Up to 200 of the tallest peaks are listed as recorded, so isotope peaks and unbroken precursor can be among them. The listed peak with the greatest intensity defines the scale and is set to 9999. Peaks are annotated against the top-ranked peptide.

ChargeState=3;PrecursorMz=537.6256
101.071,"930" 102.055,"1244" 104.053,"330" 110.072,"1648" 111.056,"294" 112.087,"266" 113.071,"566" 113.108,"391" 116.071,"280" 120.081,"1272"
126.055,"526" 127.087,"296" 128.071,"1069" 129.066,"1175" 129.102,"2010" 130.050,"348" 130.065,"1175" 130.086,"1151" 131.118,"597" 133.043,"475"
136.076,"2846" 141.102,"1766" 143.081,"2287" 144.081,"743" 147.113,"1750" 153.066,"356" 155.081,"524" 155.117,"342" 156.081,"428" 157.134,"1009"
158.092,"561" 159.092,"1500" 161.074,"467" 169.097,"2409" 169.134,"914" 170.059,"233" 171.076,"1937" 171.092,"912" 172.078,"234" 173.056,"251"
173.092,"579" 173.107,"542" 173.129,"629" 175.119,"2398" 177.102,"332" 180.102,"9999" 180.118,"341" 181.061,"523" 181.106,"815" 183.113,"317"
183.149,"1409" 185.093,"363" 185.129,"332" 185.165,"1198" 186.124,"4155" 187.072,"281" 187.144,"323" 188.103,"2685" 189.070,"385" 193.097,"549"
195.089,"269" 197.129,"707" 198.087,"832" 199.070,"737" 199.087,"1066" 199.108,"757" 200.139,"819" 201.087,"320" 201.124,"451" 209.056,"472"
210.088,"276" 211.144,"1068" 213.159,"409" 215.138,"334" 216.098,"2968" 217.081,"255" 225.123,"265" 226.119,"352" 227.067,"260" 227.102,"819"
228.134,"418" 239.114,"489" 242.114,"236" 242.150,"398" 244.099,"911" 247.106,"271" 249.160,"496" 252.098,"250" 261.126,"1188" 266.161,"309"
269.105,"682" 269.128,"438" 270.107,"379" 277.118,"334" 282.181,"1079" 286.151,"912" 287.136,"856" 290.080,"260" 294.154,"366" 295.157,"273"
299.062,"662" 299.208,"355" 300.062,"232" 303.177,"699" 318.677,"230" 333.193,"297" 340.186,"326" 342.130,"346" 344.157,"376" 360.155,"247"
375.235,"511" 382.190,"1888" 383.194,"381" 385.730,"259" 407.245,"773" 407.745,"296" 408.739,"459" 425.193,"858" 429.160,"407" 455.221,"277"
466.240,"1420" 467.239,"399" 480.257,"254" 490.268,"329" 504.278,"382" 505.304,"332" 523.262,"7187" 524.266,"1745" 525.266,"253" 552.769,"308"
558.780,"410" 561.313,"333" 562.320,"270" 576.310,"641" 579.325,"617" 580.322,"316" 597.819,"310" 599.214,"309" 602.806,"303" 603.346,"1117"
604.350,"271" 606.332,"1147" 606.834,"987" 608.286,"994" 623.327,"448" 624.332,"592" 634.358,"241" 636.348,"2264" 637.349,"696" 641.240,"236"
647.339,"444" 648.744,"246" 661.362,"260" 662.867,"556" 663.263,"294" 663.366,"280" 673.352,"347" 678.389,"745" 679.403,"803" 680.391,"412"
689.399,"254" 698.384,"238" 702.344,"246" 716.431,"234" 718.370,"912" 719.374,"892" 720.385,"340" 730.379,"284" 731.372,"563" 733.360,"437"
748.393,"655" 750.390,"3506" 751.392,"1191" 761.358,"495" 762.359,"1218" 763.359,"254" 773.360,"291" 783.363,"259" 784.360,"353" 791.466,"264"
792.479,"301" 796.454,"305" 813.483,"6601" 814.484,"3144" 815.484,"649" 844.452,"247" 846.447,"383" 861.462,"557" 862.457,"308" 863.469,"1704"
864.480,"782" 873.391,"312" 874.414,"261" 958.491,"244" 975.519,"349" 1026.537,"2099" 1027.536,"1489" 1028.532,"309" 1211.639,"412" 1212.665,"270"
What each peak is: y1 at 175.119, y2 at 303.177, y3 at 466.240, y4 at 523.262, y5 at 636.348, y5^2+ at 318.677, y6 at 750.390, y7 at 863.469, y8 at 1026.537, y9 at 1211.639, y9^2+ at 606.332, y10^2+ at 662.867, y11^2+ at 698.384, b2 at 216.098, b3 at 287.136, b6 at 748.393, b8 at 975.519, y1-NH3 at 158.092, y2-NH3 at 286.151, y6-NH3 at 733.360, y7-NH3 at 846.447, y9-NH3^2+ at 597.819, b2-H2O at 198.087, b2-NH3 at 199.070, b3-H2O at 269.128, b6-H2O at 730.379, b6-NH3 at 731.372, b7-NH3 at 844.452, b8-NH3 at 958.491, a2 at 188.103, int YINI at 504.278, int K(cam)YIN at 576.310, imm Q at 101.071, imm R-NH3 at 112.087, imm Y at 136.076, y3 iso1 at 467.239, y4 iso1 at 524.266, y4 iso2 at 525.266, y9^2+ iso1 at 606.834, y5 iso1 at 637.349, y10^2+ iso1 at 663.366, y6 iso1 at 751.392, y8 iso1 at 1027.536, y8 iso2 at 1028.532
Top candidate: NTAIK(cam)YINIGYQR [90%]
Mods: carbamidomethylation on K5
Mass error: -1.7 ppm
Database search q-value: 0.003
Residues the ladder does not order: N1-T2

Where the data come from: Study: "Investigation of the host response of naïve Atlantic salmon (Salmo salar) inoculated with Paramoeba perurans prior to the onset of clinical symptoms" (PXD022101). Sample: Salmo salar. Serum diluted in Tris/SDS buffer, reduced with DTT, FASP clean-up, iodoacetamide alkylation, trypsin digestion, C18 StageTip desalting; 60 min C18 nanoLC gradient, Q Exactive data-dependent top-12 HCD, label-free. Sample conditions: material: blood serum. Digest: trypsin. Measured on Q Exactive (HCD).